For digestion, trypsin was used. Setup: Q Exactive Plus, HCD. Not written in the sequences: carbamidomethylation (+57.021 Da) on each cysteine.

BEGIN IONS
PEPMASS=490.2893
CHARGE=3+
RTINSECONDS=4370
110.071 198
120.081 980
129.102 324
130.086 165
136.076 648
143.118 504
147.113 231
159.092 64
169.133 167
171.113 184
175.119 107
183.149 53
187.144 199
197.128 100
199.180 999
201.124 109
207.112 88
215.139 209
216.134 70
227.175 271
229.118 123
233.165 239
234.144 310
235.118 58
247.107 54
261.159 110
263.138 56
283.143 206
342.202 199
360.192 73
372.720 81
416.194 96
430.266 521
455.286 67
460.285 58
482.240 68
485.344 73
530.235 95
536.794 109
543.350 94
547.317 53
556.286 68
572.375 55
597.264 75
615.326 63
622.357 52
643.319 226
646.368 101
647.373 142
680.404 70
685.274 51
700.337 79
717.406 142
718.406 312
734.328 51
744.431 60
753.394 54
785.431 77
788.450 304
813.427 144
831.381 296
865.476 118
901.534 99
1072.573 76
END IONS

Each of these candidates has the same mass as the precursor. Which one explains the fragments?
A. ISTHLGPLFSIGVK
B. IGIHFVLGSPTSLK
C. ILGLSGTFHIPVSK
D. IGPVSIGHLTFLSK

Answer: C
b and y ion matches: 2 for A, 3 for B, 8 for C and 3 for D.

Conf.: 0.99
Peak labels: 199.180 a2, 120.081 Imm-F, 430.266 y4, 129.102 y1-H2O, 234.144 y2, 227.175 b2, 147.113 y1, 110.071 Imm-H, 130.086 y1-NH3, 536.794 y10²⁺, 543.350 y5, 1072.573 y10, 680.404 y6, 216.134 y2-H2O